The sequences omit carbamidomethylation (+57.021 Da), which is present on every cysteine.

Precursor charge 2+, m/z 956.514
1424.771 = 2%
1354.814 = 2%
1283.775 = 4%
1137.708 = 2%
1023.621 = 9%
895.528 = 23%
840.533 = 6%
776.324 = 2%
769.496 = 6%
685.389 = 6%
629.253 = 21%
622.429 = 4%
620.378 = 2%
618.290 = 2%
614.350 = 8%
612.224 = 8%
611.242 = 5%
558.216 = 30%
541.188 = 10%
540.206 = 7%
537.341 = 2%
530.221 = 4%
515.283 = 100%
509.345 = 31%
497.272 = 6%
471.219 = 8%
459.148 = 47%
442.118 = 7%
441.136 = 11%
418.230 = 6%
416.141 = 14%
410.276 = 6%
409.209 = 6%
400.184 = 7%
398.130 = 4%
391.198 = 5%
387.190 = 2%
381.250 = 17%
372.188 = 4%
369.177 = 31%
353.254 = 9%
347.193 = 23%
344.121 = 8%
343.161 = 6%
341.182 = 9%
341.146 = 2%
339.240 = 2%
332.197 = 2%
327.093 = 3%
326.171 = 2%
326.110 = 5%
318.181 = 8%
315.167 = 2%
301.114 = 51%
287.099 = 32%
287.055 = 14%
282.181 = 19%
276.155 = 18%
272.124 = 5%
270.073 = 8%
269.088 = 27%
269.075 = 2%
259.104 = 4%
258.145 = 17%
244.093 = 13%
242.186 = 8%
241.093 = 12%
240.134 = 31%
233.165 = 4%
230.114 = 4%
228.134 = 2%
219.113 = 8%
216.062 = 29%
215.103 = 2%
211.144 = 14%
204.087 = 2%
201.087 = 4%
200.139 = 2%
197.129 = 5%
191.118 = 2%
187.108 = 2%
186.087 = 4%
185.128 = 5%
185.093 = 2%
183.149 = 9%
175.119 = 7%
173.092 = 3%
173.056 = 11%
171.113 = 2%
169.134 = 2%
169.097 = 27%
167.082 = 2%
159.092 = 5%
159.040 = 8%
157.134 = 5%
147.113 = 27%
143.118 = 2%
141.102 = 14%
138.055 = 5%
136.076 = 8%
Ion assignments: 141.102 (int. PA-CO); 143.118 (int. VA-CO); 147.113 (y_1+); 157.134 (int. LA-CO); 159.040 (b_1+); 169.097 (int. PA); 169.134 (int. VP-CO); 171.113 (int. VA); 173.056 (int. GD); 173.092 (int. AE-CO); 183.149 (int. PL-CO); 185.128 (int. LA); 186.087 (int. GAG); 187.108 (int. DV-CO); 191.118 (int. AF-CO); 197.129 (int. VP); 201.087 (int. AE); 211.144 (int. PL); 215.103 (int. DV); 216.062 (b_2+); 219.113 (int. AF); 240.134 (int. PAA); 242.186 (int. IK); 244.093 (int. AGD); 258.145 (y_2-H2O+); 259.104 (a_3+); 269.088 (b_3-H2O+); 272.124 (int. GDV); 276.155 (y_2+); 282.181 (int. PLA); 287.099 (b_3+); 301.114 (int. GAGD); 318.181 (int. VAF); 326.110 (b_4-H2O+); 332.197 (int. AFI); 339.240 (int. IKP); 343.161 (int. AGDV); 344.121 (b_4+); 347.193 (y_3+); 369.177 (int. PAAE); 381.250 (int. PLAV); 410.276 (int. KPLA); 418.230 (y_4+); 441.136 (b_5-H2O+); 459.148 (b_5+); 497.272 (y_5-H2O+); 515.283 (y_5+); 530.221 (a_6+); 540.206 (b_6-H2O+); 558.216 (b_6+); 611.242 (b_7-H2O+); 614.350 (y_6+); 629.253 (b_7+); 685.389 (y_7+); 776.324 (b_8+); 895.528 (y_9+); 1023.621 (y_10+); 1283.775 (y_12+); 1354.814 (y_13+)
Call: [Carbamyl]-DGAGDVAFIKPLAVPAAEK
Chance of being right: 0.80
Other possibilities: none

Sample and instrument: Protease for the digest: trypsin. Acquisition details: instrument Q Exactive, fragmentation HCD.